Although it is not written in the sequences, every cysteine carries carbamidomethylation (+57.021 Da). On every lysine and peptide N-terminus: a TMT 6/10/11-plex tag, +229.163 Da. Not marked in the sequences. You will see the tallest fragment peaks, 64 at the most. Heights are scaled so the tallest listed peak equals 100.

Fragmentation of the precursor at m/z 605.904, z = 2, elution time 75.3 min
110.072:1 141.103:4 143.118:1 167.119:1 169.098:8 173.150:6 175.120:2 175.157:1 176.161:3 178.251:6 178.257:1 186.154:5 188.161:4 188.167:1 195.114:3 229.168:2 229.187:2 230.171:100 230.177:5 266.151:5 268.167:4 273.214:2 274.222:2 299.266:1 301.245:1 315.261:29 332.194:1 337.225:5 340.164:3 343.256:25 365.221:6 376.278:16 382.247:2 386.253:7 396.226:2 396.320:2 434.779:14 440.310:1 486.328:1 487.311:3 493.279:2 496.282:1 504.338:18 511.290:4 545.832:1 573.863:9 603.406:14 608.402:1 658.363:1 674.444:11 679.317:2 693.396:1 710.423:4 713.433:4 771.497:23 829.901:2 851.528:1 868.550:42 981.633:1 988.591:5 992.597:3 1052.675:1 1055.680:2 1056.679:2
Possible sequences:
  LPPAVQK, 0.99
PTMs: only the fixed ones
Elemental formula: C51[13C]8H101N11[15N]2O13
Calculated mass: 1209.7851 Da
Matched intensity: 77%
Backbone bonds with an ion: 6 of 6
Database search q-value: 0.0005
Observed mass: 1209.793 Da
Fragment ions:
230.17	cleaved tag
868.55	y6
315.26	a1
343.26	b1
771.50	y5
504.34	y2
376.28	y1
603.41	y3
434.78	y6^2
674.44	y4
169.10	internal-PA
386.25	y5^2
365.22	internal-PPAV
266.15	internal-PPA
141.10	internal-PA-28
268.17	internal-PAV
487.31	y2-17
195.11	internal-PP
493.28	internal-PPAVQ
396.23	internal-PAVQ
851.53	y6-17
608.40	b4
486.33	y2-18
440.31	b2
167.12	internal-PP-28

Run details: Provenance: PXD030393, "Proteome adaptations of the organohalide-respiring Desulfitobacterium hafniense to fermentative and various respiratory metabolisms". The sample analysed here came from Desulfitobacterium hafniense DCB-2. Sample details: strain: DCB-2; material: cells; extract: OFF-Gel peptide fraction; fraction: 12. Peptides were produced with trypsin as the protease. Fragmentation: HCD; instrument: Orbitrap Fusion Lumos.